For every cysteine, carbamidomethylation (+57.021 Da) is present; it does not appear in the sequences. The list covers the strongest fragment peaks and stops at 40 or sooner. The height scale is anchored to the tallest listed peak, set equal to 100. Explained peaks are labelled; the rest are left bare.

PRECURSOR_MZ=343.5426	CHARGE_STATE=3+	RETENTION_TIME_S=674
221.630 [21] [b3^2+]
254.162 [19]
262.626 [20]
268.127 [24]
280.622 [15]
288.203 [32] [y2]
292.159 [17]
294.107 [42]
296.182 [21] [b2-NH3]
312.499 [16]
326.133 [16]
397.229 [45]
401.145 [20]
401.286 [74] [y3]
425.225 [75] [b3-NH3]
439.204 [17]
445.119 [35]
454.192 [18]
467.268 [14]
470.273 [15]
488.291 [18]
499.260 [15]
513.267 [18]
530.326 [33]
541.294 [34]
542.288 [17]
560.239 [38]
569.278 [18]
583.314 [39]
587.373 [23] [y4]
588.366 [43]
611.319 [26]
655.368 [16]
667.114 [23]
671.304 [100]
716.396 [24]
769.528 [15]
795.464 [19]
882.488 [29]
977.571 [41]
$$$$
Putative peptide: RREWLLR
How sure: 95%
Other possibilities: -
Elemental formula: C46H77N17O10; Mass error: +2.0 ppm; Share of listed intensity explained: 21%; Backbone bonds with an ion: 3 of 6; Stretches of unproven order: R1-E3, L6-R7

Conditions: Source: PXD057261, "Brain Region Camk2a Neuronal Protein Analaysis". Sample source (organism): Mus musculus. Recorded for this sample: extract: BONCAT-labelled protein enrichment (DBCO beads). Peptides were produced with trypsin as the protease. MS/MS acquired on timsTOF Pro.